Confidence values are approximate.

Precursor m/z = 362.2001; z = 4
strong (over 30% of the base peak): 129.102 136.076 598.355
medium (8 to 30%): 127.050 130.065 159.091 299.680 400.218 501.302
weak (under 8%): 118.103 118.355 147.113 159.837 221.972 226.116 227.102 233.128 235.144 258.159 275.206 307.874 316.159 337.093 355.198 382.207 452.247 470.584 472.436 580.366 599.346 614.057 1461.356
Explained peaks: 147.113 y1+, 275.206 y2+, 501.302 y4+, 598.355 y5+, 299.680 y5++, 400.218 b4+, 129.102 y1-H2O+, 382.207 b4-H2O+, 227.102 PE internal, 355.198 PEK internal, 452.247 PPEK internal, 136.076 immonium Y, 159.091 immonium W
Peptide: GDKVWVYPPEKK [0.90]
Modified residues: none
Chemical formula: C69H104N16O18
Theoretical neutral mass: 1444.7715 Da
Protein: Hemopexin (HPX, P02790)
Protein positions: 113-124
Species: Homo sapiens
Observed mass: 1444.771 Da
Order taken from the database: G1-V4, W5-Y7, P9-E10

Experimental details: The material is from Homo sapiens. The proteins were cleaved with trypsin. For these measurements the instrument was Q Exactive. Fragment m/z values are singly charged equivalents where a charge could be assigned, and as recorded otherwise.